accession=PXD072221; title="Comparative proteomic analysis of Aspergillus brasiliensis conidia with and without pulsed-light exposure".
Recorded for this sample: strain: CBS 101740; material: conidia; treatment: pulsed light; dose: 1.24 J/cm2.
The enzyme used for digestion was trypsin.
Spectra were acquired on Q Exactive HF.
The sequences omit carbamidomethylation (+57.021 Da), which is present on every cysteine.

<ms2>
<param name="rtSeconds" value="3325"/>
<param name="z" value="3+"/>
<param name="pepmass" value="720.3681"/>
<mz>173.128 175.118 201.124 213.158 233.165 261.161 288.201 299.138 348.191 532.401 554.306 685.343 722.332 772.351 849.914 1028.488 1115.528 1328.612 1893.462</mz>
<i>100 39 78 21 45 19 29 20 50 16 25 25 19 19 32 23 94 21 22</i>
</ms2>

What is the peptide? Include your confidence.
1) TVFIVGVDNVSSQQMHEIR (prob. 99%)

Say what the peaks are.
a2 = 173.128 | y1 = 175.118 | b2 = 201.124 | internal IV = 213.158 | internal FI-CO = 233.165 | internal FI = 261.161 | y2 = 288.201 | b3 = 348.191 | y4 = 554.306 | y5 = 685.343 | y12(2+) = 722.332 | y15(2+) = 849.914 | y8 = 1028.488 | y9 = 1115.528 | y11 = 1328.612

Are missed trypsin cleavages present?
Zero.